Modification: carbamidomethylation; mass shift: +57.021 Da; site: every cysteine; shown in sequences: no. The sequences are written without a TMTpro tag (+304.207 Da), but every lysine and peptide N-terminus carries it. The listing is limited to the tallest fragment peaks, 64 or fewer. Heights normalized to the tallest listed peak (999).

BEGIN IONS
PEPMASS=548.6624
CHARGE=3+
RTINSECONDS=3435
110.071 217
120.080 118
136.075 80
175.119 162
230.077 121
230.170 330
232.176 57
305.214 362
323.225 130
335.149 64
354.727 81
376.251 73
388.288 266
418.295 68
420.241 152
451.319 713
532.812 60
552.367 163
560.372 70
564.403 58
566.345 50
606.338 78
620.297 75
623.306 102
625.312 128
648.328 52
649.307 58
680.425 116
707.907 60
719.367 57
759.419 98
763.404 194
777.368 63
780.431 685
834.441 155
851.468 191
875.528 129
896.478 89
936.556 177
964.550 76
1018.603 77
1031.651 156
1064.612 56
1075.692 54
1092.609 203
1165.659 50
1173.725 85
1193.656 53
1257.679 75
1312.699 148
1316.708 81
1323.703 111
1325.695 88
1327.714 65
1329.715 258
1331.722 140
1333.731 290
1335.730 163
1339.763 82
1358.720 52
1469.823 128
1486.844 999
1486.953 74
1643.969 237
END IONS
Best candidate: RFGDAIQTK (prob. 99%)
Mods: only the fixed ones
Molecular formula: C61[13C]14H124N16[15N]4O20
Theoretical neutral mass: 1642.9652 Da
Precursor error: +0.1 ppm
Bond coverage: 5 of 8
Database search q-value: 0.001
From protein: Golgb1 protein (Golgb1, B2RWW2)
Residues: 2202-2210
Organism: Mus musculus
Residues the ladder does not order: R1-D4
Explained peaks:
* 451.319 = y1
* 780.431 = b4
* 305.214 = cleaved tag
* 1643.969 = parent
* 1092.609 = b7
* 763.404 = b4-NH3
* 851.468 = b5
* 936.556 = a6
* 552.367 = y2
* 834.441 = b5-NH3
* 120.080 = immonium F
* 680.425 = y3
* 964.550 = b6
* 1064.612 = a7
* 1193.656 = b8
* 1165.659 = y8-H2O

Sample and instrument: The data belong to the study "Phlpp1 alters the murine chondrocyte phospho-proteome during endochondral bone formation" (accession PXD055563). This one is from Mus musculus. Sample conditions: material: chondrocytes; extract: total protein (unenriched); fraction: 11. The protein sample was treated with trypsin for digestion. Mass spectrometer: Orbitrap Fusion Lumos.